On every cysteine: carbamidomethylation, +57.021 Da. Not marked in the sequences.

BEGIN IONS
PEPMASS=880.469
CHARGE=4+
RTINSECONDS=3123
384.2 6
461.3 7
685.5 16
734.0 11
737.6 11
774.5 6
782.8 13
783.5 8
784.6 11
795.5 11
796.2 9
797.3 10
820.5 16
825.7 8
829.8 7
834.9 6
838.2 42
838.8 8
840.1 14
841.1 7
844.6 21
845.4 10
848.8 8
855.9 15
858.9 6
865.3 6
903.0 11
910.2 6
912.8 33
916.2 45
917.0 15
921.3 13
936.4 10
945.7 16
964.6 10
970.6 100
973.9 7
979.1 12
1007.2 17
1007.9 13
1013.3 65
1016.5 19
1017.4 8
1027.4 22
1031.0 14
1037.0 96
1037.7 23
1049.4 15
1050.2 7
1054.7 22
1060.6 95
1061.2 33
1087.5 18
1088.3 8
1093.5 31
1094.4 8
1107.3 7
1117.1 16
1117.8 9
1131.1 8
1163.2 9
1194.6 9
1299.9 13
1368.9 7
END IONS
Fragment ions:
970.6  y26^3+ or b10-18
1037.0  y28^3+ or y9
1060.6  y29^3+
1013.3  y27^3+
916.2  y25^3+
912.8  b26^3+
1093.5  y10 or y30^3+
1027.4  y19^2+
844.6  y23^3+
1016.5  b29^3+
1087.5  b31^3+ or y30-18^3+
1117.1  y31^3+
945.7  b27^3+
685.5  y6
1049.4  b30^3+
840.1  b16^2+
782.8  b15^2+ or y21^3+
1299.9  b25^2+
921.3  y17^2+
734.0  b14^2+
784.6  y7
797.3  y15^2+
1163.2  b22^2+
1194.6  y11
825.7  y22^3+
461.3  y8^2+
774.5  b8
Rank 1: VAAVAAQYITGQHRPDFTPGMITGDHVVIVNIK [almost certain]
Molecular formula: C158H252N44O45S; Theoretical neutral mass: 3517.8504 Da; Explained intensity: 63%; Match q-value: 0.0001; Protein match: 50S ribosomal protein L13, putative (Tb04.5E12.380, Q580D5); Residues: 57-89; Taxon: Trypanosoma brucei; Order not shown by the fragments: V1-A2, A3-V4, Q7-Y8, I9-T10, Q12-R14, P15-D16, F17-T18, P19-I22, T23-D25, V28-I29, N31-K33

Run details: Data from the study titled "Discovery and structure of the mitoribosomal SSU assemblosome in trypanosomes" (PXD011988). The sample originates from Trypanosoma brucei brucei TREU927. The sample: strain: TREU927; material: affinity-purified mitoribosomal small subunit assembly intermediate. Proteins were subjected to digestion with trypsin. These spectra were measured on LTQ Orbitrap Elite. Fragment masses are of low resolution, good to about 0.5 m/z.